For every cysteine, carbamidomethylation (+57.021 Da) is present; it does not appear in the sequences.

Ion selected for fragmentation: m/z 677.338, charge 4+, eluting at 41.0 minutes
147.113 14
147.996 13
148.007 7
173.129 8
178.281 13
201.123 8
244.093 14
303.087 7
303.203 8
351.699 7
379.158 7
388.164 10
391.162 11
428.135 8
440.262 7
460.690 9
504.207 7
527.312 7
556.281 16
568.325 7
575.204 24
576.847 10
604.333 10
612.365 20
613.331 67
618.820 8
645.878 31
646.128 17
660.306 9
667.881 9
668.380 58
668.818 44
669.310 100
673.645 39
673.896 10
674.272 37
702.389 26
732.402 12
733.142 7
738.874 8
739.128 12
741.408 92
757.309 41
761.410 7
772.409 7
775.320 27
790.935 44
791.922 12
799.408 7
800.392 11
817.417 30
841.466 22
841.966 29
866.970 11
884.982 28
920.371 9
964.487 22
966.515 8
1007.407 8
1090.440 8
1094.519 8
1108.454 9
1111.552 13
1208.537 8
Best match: (carb)-SHCFVTYSTVEEAVATRTALHGVK (confidence 0.80)
Explained peaks: y1 147.113, y3 303.203, y4 440.262, y10²⁺ 527.312, y11²⁺ 576.847, y12²⁺ 612.365, y14²⁺ 741.408, y15²⁺ 790.935, y16²⁺ 841.466, y17²⁺ 884.982, y18²⁺ 966.515, b3 428.135, b4 575.204, b5 674.272, b6 775.320, b6²⁺ 388.164, y13-H2O²⁺ 667.881, y14-H2O²⁺ 732.402, b6-H2O 757.309, b6-H2O²⁺ 379.158, b7-H2O 920.371, b7-H2O²⁺ 460.690, b8-H2O 1007.407, b8-H2O²⁺ 504.207, b9-H2O 1108.454, internal-VT-CO 173.129, internal-VT 201.123, y16²⁺ isotope 841.966

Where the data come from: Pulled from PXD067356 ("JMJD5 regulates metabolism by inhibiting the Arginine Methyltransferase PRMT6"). Species in the dataset: Homo sapiens and Mus musculus. The sample: genotype: JMJD5 catalytically dead mutant. The protease here was trypsin. Measured on Orbitrap Fusion Lumos (HCD).